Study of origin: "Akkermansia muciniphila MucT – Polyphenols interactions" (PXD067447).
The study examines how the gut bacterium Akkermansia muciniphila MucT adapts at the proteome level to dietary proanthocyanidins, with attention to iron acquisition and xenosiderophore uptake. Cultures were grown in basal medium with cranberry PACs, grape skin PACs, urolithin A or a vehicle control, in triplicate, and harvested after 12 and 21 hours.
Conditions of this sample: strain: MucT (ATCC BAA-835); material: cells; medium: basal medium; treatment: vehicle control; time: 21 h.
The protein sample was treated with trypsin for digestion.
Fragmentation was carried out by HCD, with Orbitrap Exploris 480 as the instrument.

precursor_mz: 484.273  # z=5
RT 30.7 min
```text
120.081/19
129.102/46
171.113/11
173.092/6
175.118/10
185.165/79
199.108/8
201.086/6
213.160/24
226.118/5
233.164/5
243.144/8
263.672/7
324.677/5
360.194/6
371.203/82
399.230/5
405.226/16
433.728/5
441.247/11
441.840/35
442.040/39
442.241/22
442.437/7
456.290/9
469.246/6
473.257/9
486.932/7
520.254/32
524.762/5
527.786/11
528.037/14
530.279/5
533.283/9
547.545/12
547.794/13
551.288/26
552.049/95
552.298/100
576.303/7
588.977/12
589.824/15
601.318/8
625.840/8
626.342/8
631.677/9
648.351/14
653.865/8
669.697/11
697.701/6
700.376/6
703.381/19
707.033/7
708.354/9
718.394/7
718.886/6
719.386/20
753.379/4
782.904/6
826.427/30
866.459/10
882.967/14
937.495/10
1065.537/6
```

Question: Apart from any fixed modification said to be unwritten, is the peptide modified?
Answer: The answer is no.

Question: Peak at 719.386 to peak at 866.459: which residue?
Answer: A gap of 147.073 fits phenylalanine (F), residue mass 147.068.

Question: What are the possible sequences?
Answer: LVPTNKISEEKLQAFAKDMVR, near certain

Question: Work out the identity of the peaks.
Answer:
175.12 y1
405.23 y3
520.25 y4
648.35 y5
324.68 y5^2
719.39 y6
360.19 y6^2
866.46 y7
433.73 y7^2
937.50 y8
469.25 y8^2
1065.54 y9
533.28 y9^2
589.82 y10^2
653.87 y11^2
718.39 y12^2
782.90 y13^2
826.43 y14^2
551.29 y14^3
882.97 y15^2
588.98 y15^3
631.68 y16^3
669.70 y17^3
703.38 y18^3
441.84 y19^5
213.16 b2
524.76 y9-NH3^2
547.79 b10-NH3^2
185.17 a2
171.11 int. PT-CO
199.11 int. PT
243.14 int. NK
441.25 int. PTNK
120.08 imm(F)
442.04 y19^5 M+1
442.24 y19^5 M+2